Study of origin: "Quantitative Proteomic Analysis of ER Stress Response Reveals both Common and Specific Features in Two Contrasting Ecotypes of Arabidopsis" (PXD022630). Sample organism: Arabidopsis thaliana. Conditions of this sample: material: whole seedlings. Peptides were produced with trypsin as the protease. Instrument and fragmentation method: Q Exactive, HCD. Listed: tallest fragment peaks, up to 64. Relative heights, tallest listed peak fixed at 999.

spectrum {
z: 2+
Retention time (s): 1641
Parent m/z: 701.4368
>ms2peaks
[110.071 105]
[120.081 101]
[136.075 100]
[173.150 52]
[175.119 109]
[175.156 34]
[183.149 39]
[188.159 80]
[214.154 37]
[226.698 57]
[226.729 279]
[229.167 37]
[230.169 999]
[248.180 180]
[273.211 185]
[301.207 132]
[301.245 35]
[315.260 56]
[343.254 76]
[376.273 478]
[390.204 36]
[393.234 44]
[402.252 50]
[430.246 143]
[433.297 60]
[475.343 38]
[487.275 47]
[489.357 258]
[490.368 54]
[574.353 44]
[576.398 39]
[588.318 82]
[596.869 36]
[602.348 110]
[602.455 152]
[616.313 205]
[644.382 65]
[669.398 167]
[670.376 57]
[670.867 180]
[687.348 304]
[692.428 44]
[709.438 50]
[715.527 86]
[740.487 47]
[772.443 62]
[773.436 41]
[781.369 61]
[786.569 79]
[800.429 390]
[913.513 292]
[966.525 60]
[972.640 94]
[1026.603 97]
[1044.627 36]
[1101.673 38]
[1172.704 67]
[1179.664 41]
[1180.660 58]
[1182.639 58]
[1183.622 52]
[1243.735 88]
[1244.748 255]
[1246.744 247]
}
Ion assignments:
y1 376.273
y2 489.357
y3 602.455
y4 715.527
y5 786.569
y7 972.640
y8 1101.673
b1 301.207
b2 430.246
b3 487.275
b4 616.313
b5 687.348
b6 800.429
b7 913.513
b8 1026.603
a1 273.211
a2 402.252
a4 588.318
a6 772.443
p-H2O 2+ 692.428
whole tag 230.169
y2 M+1 490.368
a6 M+1 773.436
Best match: (tmt)-AEGEALILK(tmt)
Conf.: 99%
Modified residues: a TMT 6/10/11-plex tag on the N-terminus and a TMT 6/10/11-plex tag on K9
Molecular formula: C58[13C]8H114N12[15N]2O18
Error: -3.9 ppm
Intensity explained: 56%
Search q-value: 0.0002
Order taken from the database: none